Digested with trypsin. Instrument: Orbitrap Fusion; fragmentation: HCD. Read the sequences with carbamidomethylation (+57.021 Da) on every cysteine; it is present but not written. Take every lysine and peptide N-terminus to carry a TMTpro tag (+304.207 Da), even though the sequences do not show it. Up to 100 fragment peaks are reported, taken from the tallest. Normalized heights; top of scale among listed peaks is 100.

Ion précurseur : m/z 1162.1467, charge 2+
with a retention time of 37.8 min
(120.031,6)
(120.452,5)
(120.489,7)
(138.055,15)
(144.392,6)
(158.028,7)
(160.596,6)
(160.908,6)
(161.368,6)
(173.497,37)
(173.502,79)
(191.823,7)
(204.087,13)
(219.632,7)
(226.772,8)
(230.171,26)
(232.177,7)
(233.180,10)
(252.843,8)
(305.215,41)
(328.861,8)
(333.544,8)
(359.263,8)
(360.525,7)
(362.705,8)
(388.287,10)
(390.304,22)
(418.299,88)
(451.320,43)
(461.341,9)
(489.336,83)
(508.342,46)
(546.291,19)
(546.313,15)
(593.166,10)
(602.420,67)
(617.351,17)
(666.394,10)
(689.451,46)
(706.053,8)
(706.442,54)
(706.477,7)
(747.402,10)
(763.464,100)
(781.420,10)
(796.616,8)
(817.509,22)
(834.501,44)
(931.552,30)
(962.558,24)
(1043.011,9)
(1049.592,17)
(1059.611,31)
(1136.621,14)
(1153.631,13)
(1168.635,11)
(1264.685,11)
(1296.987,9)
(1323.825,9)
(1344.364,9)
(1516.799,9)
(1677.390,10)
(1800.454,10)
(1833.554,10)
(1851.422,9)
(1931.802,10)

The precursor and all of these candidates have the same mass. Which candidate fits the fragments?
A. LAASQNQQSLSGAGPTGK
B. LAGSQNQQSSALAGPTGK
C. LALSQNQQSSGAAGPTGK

C: LALSQNQQSSGAAGPTGK. Matched b and y ions: 8 for A, 7 for B and 16 for C.

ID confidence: firm, 99%
Peak assignments: 305.215 [intact tag] | 390.304 [a1] | 418.299 [b1] | 451.320 [y1] | 461.341 [a2] | 489.336 [b2] | 508.342 [y2] | 602.420 [b3] | 689.451 [b4] | 706.442 [y4] | 763.464 [y5] | 817.509 [b5] | 834.501 [y6] | 931.552 [b6] | 962.558 [y8] | 1049.592 [y9] | 1059.611 [b7] | 1136.621 [y10] | 1153.631 [prec-NH3²⁺] | 1264.685 [y11]